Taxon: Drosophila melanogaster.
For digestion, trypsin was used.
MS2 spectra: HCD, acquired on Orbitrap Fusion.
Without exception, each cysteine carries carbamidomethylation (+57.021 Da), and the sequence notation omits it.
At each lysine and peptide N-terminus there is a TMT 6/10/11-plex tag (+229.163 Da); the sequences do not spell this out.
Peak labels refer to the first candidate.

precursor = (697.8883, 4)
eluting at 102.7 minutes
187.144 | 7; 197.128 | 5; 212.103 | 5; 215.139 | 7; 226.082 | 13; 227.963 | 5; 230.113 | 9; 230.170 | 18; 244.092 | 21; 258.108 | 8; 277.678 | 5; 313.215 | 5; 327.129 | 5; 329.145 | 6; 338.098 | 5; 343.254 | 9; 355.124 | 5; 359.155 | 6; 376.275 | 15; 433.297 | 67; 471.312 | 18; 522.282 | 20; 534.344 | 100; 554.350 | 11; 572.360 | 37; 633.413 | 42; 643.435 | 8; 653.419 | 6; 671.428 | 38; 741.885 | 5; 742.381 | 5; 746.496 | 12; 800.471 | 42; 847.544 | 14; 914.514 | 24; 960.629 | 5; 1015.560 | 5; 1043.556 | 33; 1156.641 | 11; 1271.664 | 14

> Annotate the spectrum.
y1: 376.275
y2: 433.297
y3: 534.344
y4: 633.413
y5: 746.496
y6: 847.544
y7: 960.629
b1: 343.254
b2: 471.312
b3: 572.360
b4: 671.428
b5: 800.471
b6: 914.514
b7: 1043.556
b8: 1156.641
b9: 1271.664
b3-H2O: 554.350
b4-H2O: 653.419
a4: 643.435
a7: 1015.560
int. LT-CO: 187.144
int. LT-H2O: 197.128
int. QT-H2O: 212.103
int. LT: 215.139
int. EN-H2O: 226.082
int. QT: 230.113
int. EN: 244.092
int. QE: 258.108
int. QEA: 329.145
int. TQE: 359.155
cleaved tag: 230.170

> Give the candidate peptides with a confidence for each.
IQTVENELDQTQEALTLVTGK, 0.99

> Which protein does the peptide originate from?
Tropomyosin-1, isoforms 33/34 (Tm1, P49455), residues 50 to 70; the same sequence is also encoded elsewhere (other genes: 2).

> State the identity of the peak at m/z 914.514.
The ion b6 gives the peak at m/z 914.514; it corresponds to the first 6 residues (IQTVEN), charge 1+.